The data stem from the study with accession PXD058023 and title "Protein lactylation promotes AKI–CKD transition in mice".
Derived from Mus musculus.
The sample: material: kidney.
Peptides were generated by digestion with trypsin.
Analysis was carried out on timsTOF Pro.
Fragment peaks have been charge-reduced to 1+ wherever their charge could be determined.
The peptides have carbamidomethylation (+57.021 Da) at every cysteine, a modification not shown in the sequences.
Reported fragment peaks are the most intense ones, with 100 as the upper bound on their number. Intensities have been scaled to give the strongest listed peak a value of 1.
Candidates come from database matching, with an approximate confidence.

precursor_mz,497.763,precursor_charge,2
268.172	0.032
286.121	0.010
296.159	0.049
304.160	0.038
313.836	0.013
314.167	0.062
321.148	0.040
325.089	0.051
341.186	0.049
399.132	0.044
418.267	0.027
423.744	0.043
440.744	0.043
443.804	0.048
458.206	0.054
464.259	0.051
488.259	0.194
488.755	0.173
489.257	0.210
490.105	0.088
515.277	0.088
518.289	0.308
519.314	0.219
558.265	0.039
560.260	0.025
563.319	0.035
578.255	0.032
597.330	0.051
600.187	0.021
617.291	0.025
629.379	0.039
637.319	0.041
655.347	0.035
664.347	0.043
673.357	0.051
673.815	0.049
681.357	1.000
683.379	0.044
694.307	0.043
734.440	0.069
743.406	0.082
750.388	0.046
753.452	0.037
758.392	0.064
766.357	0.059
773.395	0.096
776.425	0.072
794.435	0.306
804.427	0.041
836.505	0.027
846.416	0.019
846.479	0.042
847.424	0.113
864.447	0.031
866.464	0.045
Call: EAIYK(+86.04)ER (probable, 90%)
Mods: hydroxyisobutyrylation on K5; Molecular formula: C44H71N11O15; Calculated monoisotopic mass: 993.5131 Da; Bonds covered: 4 of 6; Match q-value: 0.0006; Taxon: Mus musculus
Marked peaks: b(3)-H2O = 296.159; y(2) = 304.160; b(3) = 314.167; y(4)++ = 341.186; precursor-H2O++ = 488.755; precursor-NH3++ = 489.257; y(3) = 518.289; b(5)-H2O = 673.357; y(4) = 681.357; y(5)-H2O = 776.425; y(5) = 794.435